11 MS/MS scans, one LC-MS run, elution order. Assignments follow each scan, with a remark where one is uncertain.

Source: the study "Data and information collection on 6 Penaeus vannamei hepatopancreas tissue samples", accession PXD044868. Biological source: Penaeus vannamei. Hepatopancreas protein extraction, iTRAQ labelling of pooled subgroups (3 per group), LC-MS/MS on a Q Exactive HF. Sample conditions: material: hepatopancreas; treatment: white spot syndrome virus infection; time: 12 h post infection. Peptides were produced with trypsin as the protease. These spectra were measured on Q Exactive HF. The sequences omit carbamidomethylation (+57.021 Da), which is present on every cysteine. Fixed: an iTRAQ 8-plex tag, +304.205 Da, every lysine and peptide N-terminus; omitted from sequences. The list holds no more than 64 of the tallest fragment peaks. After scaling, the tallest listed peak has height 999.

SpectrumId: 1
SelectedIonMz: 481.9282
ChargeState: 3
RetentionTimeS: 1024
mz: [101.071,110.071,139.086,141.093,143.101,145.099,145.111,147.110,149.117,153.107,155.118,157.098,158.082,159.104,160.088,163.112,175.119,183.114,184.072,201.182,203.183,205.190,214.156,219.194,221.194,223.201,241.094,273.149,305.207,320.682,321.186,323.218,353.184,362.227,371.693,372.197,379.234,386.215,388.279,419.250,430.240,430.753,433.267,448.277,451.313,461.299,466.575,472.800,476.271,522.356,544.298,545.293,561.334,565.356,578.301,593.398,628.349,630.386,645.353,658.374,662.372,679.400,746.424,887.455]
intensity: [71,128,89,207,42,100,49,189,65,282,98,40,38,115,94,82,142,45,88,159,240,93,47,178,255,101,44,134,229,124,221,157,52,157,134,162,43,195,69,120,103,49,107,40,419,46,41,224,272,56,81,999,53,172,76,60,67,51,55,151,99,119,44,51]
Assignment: unknown

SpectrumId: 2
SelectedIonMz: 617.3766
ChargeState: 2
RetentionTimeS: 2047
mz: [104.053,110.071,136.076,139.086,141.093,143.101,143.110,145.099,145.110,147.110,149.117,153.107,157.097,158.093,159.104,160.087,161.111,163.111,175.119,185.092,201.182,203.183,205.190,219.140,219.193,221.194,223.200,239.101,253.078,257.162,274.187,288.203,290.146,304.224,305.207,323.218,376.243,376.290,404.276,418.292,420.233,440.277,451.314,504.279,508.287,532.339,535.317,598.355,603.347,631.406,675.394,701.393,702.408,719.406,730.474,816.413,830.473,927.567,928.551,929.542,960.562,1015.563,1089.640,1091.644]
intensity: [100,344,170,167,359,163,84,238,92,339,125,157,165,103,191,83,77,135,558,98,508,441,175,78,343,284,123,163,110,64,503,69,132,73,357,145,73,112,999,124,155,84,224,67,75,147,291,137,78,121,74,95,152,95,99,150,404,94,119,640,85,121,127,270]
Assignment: VQVVTEVR
Confidence in the match: fairly high, 85%
Order taken from the database: T5-E6
Identified fragments: y1-NH3 158.093, y1 175.119, y2-NH3 257.162, y2 274.187, a1 376.290, b1 404.276, y4 504.279, b2 532.339, y5 603.347, b3 631.406, y6 702.408, b4 730.474, y7 830.473, b6 960.562

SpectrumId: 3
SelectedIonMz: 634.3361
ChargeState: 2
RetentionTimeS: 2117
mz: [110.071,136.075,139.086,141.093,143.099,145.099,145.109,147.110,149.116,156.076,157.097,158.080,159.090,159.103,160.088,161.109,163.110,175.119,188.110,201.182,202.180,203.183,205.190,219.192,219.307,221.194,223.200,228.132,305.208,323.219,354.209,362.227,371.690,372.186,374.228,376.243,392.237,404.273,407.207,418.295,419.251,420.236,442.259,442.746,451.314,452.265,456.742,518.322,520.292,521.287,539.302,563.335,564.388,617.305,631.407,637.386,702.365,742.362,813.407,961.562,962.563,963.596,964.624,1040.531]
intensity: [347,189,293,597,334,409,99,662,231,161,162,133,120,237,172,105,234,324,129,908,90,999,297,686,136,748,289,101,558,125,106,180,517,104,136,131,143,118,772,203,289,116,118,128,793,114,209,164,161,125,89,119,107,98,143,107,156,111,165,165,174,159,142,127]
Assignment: unassigned

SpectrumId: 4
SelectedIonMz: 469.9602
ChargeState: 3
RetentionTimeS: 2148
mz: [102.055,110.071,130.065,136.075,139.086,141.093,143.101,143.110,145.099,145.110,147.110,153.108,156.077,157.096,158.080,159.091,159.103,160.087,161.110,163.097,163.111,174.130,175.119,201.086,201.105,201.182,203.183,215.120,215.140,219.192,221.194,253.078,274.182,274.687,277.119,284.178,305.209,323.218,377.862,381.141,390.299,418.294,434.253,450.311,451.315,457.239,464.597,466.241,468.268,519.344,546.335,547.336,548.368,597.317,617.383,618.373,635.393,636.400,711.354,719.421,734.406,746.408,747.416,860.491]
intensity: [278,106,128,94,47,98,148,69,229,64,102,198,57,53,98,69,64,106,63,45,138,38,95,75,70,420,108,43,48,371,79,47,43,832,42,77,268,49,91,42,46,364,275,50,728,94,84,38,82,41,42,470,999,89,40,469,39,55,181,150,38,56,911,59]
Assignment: IEAEIPK
Confidence in the match: medium, 80%
Identified fragments: immonium E 102.055, int(EA) 201.086, y2 2+ 274.687, whole tag 305.209, a1 390.299, b1 418.294, y1 451.315, a2 519.344, b2 547.336, y2 548.368, b3 618.373, a4 719.421, b4 747.416, b5 860.491

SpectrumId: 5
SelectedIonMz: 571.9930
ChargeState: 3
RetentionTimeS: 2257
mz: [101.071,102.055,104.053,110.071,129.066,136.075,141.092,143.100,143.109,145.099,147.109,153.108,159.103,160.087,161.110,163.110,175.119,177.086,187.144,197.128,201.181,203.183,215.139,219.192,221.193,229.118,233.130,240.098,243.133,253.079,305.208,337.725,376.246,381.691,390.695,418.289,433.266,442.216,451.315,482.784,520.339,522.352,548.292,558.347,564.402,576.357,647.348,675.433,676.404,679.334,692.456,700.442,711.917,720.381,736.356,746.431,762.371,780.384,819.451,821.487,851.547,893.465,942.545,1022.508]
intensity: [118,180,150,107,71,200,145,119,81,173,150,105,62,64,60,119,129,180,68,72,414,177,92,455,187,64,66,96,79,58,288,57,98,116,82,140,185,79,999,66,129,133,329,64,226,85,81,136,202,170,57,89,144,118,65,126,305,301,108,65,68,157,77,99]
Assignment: QDMTLEQLK
Confidence in the match: high, 99%
Order taken from the database: none
Identified fragments: immonium Q 101.071, immonium E 102.055, immonium M 104.053, whole tag 305.208, b1 433.266, y1 451.315, b2 548.292, y2 564.402, y3-NH3 675.433, b3 679.334, y3 692.456, b4-H2O 762.371, b4 780.384, y4 821.487, b5 893.465, b6 1022.508

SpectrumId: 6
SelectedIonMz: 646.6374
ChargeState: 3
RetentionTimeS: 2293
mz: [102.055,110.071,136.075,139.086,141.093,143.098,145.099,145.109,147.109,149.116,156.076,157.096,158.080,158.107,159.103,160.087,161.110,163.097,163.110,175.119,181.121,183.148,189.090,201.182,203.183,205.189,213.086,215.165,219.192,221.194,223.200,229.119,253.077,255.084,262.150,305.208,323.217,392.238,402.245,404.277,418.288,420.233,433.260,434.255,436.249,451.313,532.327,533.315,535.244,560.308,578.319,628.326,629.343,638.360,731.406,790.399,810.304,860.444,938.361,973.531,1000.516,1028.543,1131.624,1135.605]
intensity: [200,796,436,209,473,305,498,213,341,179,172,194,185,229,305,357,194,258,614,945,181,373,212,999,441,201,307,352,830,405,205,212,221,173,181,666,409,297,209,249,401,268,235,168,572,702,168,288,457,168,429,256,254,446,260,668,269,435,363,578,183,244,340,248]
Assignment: SWPDPIQCDGSESR
Confidence in the match: fairly high, 95%
Order taken from the database: P3-D4, P5-I6, C8-D9, G10-E12
Identified fragments: immonium E 102.055, y1 175.119, y2 262.150, b1 392.238, y5 535.244, b2-H2O 560.308, b2 578.319, b4 790.399, y7 810.304, y8 938.361

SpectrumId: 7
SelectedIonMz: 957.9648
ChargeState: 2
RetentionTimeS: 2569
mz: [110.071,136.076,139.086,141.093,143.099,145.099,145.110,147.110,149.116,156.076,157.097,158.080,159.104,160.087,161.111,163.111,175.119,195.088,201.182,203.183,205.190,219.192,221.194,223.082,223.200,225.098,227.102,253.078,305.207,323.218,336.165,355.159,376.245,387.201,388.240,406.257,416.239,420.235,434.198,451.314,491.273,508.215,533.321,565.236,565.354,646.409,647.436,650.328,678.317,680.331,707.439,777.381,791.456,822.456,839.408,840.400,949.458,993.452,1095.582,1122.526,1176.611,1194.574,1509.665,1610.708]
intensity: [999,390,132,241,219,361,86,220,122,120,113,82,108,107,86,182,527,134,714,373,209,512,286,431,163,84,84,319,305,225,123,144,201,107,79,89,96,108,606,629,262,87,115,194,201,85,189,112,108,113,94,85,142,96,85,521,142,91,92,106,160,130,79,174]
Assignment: TCNIETVMLDGSDR
Confidence in the match: medium, 75%
Identified fragments: y1 175.119, b1 406.257, y4 434.198, b3 680.331, precursor-NH3 2+ 949.458, y9 993.452, y10 1122.526, y13 1509.665

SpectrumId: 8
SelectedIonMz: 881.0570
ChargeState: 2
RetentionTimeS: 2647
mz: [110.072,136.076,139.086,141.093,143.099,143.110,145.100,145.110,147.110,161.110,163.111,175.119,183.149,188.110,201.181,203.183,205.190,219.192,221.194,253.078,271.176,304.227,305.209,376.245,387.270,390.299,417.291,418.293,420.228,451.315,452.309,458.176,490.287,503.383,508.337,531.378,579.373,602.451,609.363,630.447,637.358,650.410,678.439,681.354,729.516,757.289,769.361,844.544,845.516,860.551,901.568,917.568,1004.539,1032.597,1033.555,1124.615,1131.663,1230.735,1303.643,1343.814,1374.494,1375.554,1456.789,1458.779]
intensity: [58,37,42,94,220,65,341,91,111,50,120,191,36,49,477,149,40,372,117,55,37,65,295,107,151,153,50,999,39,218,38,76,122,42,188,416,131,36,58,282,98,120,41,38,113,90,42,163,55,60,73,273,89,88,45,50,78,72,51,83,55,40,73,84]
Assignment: IIVVDGPIAAGK
Confidence in the match: high, 99%
Order taken from the database: P7-I8
Identified fragments: whole tag 305.209, a1 390.299, b1 418.293, y1 451.315, a2 503.383, y2 508.337, b2 531.378, y3 579.373, a3 602.451, b3 630.447, y4 650.410, b4 729.516, b5 844.544, y6 860.551, b6 901.568, y7 917.568, y8 1032.597, y9 1131.663, y10 1230.735, y11 1343.814

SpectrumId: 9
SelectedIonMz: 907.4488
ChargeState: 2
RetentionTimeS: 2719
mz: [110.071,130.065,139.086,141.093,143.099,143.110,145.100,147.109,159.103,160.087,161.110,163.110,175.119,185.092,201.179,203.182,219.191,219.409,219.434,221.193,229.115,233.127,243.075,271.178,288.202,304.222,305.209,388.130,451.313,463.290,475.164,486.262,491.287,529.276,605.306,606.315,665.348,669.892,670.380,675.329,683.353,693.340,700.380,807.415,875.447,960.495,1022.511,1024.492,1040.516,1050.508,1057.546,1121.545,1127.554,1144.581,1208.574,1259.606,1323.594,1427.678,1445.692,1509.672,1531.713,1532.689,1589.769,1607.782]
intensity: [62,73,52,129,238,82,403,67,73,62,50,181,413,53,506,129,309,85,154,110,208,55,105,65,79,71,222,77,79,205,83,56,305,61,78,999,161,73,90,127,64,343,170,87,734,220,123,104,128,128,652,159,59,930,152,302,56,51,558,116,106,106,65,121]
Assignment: WDSPPYPTM[Oxidation]MIR
Confidence in the match: low, 50%
Could also be: WDSPPYPTMM[Oxidation]IR (low, 45%)
Identified fragments, taking the likeliest candidate: y1 175.119, y2-NH3 271.178, y2 288.202, whole tag 305.209, a1 463.290, b1 491.287, b2 606.315, a3 665.348, b3-H2O 675.329, b3 693.340, y6-CH4SO 700.380, precursor-CH4SO 2+ 875.447, y8-CH4SO 960.495, y8 1024.492, b6 1050.508, y9-CH4SO 1057.546, y9 1121.545, y10-CH4SO 1144.581, y10 1208.574, y11-CH4SO 1259.606, y11 1323.594

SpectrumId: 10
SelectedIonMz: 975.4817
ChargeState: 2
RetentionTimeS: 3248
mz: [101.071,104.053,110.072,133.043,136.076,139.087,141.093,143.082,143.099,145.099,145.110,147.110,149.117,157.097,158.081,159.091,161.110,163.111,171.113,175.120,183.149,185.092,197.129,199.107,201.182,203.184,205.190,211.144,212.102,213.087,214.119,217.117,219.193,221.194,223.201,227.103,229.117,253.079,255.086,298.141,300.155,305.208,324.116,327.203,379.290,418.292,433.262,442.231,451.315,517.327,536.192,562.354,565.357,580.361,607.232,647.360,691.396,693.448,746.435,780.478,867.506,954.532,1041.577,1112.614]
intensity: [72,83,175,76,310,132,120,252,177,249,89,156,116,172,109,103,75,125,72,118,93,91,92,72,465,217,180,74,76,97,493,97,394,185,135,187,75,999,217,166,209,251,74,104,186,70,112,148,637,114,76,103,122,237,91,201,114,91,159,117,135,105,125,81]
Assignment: no confident match

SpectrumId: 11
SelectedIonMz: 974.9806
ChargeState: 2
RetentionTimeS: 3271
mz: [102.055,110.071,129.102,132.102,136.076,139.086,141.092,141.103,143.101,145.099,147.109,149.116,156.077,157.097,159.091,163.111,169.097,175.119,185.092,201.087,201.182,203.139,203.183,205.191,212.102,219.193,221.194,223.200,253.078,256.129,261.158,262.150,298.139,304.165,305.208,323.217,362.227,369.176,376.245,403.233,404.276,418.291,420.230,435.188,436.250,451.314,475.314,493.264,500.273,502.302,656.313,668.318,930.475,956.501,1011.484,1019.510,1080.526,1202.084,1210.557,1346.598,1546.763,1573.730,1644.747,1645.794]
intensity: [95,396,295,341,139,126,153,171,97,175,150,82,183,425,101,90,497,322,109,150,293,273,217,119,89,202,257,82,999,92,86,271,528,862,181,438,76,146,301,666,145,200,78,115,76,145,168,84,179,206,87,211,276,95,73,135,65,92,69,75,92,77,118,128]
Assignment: AVQGMLDFDFVCSR
Confidence in the match: medium, 65%
Identified fragments: y1 175.119, y2 262.150, b1 376.245, b2 475.314, y5 668.318, y11 1346.598, y13 1573.730